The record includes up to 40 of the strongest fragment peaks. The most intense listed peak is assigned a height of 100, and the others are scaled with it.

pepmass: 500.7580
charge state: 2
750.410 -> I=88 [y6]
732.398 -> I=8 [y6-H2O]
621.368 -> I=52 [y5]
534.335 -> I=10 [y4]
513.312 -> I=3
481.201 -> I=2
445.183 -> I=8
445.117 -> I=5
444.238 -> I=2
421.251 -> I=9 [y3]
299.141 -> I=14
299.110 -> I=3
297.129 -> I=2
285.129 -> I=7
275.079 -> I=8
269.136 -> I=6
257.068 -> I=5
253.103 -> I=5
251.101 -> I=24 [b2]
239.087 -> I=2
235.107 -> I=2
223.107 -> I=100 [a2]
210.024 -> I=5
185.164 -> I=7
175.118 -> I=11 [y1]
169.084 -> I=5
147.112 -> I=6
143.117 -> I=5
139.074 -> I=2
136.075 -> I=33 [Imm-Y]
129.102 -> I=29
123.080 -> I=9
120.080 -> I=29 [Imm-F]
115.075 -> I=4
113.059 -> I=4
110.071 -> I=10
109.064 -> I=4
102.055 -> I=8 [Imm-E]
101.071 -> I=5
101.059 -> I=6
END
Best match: SYESLFVR
Reliability: 99%
Alternatives: nothing close
Theoretical neutral mass: 999.5025 Da | Matched intensity: 68%

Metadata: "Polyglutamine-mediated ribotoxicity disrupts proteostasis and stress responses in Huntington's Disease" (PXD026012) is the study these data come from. Organisms in this study: Homo sapiens and Mus musculus. Sample conditions: method: HCD, Orbitrap MS/MS peak list (MaxQuant). Digestion enzyme: trypsin. Processing: isotope clusters collapsed and converted to charge 1; other peaks left as measured.